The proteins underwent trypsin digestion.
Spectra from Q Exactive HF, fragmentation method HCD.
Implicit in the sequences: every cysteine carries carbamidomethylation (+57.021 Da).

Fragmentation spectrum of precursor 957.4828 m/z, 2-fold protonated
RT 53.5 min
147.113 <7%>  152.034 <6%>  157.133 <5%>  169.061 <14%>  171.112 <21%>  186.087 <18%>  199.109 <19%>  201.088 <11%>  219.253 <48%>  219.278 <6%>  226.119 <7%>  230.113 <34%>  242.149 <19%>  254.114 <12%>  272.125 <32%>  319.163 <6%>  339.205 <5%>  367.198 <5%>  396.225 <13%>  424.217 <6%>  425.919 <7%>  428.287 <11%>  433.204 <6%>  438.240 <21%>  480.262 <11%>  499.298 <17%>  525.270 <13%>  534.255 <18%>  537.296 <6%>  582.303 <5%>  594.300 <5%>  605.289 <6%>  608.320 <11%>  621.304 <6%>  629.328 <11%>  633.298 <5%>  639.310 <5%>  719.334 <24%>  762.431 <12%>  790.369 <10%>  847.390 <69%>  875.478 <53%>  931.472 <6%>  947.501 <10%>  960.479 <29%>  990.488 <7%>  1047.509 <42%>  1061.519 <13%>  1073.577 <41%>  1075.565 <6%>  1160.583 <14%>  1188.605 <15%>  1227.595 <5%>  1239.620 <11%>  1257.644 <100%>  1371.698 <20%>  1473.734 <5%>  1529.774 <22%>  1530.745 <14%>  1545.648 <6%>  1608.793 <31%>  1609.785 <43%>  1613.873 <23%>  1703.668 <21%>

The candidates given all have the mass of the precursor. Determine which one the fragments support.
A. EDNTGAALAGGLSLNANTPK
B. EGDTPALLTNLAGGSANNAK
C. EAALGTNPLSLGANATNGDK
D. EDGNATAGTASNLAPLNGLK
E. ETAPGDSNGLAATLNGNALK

C; EAALGTNPLSLGANATNGDK.

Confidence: 0.99
Identified fragments: 1257.64 (y13) | 847.39 (y9) | 1047.51 (y11) | 272.13 (b3) | 960.48 (y10) | 719.33 (y7) | 1529.77 (y16) | 171.11 (int(LG)) | 1371.70 (y14) | 242.15 (int(ALG)) | 186.09 (int(AN)) | 534.26 (y5) | 1160.58 (y12) | 525.27 (b6-H2O) | 254.11 (b3-H2O) | 629.33 (y13(2+)) | 1239.62 (y13-H2O) | 201.09 (b2) | 790.37 (y8) | 147.11 (y1) | 433.20 (y4) | 605.29 (y6) | 319.16 (y3) | 424.22 (b5-H2O) | 367.20 (b4-H2O) | 639.31 (b7-H2O)